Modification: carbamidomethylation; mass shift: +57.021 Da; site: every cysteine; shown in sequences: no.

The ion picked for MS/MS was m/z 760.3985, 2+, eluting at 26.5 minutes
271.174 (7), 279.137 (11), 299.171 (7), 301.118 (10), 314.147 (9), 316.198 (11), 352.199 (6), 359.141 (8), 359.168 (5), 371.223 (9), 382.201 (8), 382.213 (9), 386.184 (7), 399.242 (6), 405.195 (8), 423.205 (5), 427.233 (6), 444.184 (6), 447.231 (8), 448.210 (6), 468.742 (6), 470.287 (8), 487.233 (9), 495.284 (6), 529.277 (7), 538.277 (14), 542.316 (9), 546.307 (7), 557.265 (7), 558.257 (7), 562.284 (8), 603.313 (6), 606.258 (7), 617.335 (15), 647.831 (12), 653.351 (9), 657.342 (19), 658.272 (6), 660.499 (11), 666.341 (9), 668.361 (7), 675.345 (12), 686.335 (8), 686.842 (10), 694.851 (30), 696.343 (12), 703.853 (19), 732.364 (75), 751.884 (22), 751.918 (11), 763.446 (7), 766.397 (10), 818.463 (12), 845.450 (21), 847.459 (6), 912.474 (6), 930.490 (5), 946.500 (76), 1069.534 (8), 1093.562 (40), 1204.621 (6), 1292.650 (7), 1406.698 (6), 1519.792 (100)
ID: IGGAQFTLN[Deamidated]GIHYK
Estimated confidence: 99%
Mods: deamidation on N9; Elemental formula: C70H106N18O20; Cleavages seen: 9 of 13
Peak labels: 1519.792 [precursor], 946.500 [y(8)], 732.364 [y(6)], 1093.562 [y(9)], 694.851 [y(13)-H2O++], 751.884 [precursor-NH3++], 845.450 [y(7)], 703.853 [y(13)++], 657.342 [b(7)-H2O], 617.335 [y(5)], 538.277 [y(9)-H2O++], 675.345 [b(7)], 666.341 [y(12)-H2O++], 314.147 [internal GGAQ], 447.231 [y(3)], 557.265 [b(6)-NH3], 1292.650 [y(11)], 299.171 [b(4)], 271.174 [a(4)], 1406.698 [y(13)], 427.233 [b(5)]

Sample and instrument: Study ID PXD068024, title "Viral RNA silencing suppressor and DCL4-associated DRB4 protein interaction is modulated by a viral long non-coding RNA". Source species: Nicotiana benthamiana. Protease: trypsin.